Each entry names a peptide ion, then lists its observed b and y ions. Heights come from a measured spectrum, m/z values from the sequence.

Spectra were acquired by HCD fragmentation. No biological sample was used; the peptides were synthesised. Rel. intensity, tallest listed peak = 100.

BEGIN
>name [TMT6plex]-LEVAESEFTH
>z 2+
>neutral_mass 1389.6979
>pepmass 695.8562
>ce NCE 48
# mass/charge I Ion
156.077 100 y1
257.124 15 y2
343.254 24 b1
404.193 1 y3
472.297 68 b2
571.365 36 b3
642.402 27 b4
771.445 20 b5
858.477 10 b6
987.520 4 b7
END

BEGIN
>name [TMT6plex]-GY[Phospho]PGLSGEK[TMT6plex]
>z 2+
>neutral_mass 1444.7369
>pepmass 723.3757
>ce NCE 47
# mass/charge I Ion
287.192 100 b1
376.276 41 y1
505.318 7 y2
530.221 47 b2
562.340 17 y3
627.274 2 b3
649.372 24 y4
684.296 10 b4
762.456 6 y5
797.380 3 b5
819.477 4 y6
916.530 14 y7
END

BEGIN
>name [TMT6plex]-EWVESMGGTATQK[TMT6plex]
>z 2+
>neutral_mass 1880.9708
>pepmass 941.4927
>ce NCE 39
# mass/charge I Ion
359.213 100 b1
376.276 75 y1
504.334 25 y2
545.292 82 b2
605.382 27 y3
644.361 45 b3
676.419 19 y4
773.403 54 b4
777.467 7 y5
834.488 14 y6
860.435 32 b5
891.510 36 y7
991.476 10 b6
1022.550 11 y8
1105.519 9 b8
1109.582 22 y9
1206.566 8 b9
1238.625 26 y10
1277.603 8 b10
1337.693 12 y11
1523.773 7 y12
END

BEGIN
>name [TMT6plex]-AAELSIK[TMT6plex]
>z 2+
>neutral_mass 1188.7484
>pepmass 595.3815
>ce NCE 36
# mass/charge I Ion
301.207 77 b1
372.244 45 b2
376.276 100 y1
489.360 36 y2
501.287 97 b3
576.392 78 y3
614.371 64 b4
689.476 60 y4
701.403 75 b5
814.487 29 b6
818.518 34 y5
889.556 62 y6
END

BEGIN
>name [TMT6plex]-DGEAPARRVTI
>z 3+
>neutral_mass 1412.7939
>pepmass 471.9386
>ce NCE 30
# mass/charge I Ion
132.102 5 y1
233.150 4 y2
345.197 24 b1
402.219 3 b2
406.759 3 y7^2
442.277 100 y8^2
463.748 2 b7^2
488.319 1 y4
531.261 40 b3
535.309 28 y10^2
602.298 10 b4
END

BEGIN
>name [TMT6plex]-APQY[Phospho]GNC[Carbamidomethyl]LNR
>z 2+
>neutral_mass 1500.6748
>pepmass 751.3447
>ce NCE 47
# mass/charge I Ion
175.119 85 y1
289.162 22 y2
301.207 100 b1
398.260 8 b2
402.246 16 y3
526.319 48 b3
562.277 13 y4
676.320 4 y5
733.341 14 y6
769.348 7 b4
826.370 4 b5
940.413 8 b6
976.371 3 y7
1201.482 5 y9
END

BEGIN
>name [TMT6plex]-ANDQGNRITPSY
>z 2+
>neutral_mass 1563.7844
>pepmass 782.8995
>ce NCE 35
# mass/charge I Ion
182.081 2 y1
269.113 7 y2
301.207 19 b1
366.166 19 y3
415.250 17 b2
467.214 7 y4
493.254 16 b7^2
530.277 100 b3
549.796 3 b8^2
600.320 8 b9^2
658.336 11 b4
692.363 8 b11^2
715.357 4 b5
736.399 2 y6
829.400 6 b6
907.463 5 y8
1035.522 53 y9
1150.549 6 y10
1264.592 3 y11
END

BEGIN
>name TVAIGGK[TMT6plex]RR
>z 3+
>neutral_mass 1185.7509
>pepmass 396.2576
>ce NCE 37
# mass/charge I Ion
175.119 100 y1
201.123 47 b2
272.160 7 b3
401.764 22 y5^2
458.306 23 y6^2
493.825 97 y7^2
543.359 12 y8^2
END

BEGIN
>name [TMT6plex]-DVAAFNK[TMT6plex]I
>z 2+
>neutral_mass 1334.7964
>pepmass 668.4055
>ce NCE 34
# mass/charge I Ion
345.197 100 b1
444.266 53 b2
489.360 18 y2
515.303 53 b3
586.340 48 b4
602.858 41 b7^2
733.408 21 b5
750.471 26 y4
821.508 25 y5
847.451 12 b6
892.545 30 y6
991.614 17 y7
END

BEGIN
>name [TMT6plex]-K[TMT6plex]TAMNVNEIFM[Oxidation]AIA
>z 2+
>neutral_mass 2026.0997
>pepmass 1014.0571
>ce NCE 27
# mass/charge I Ion
421.212 2 y4
568.280 3 y5
587.428 2 b1
609.357 2 b7^2
673.879 28 b8^2
730.421 44 b9^2
759.513 1 b3
803.955 48 b10^2
877.473 78 b11^2
890.553 2 b4
912.991 100 b12^2
969.533 37 b13^2
1004.596 2 b5
1103.665 4 b6
1217.708 2 b7
1346.750 5 b8
1459.834 8 b9
1606.903 2 b10
END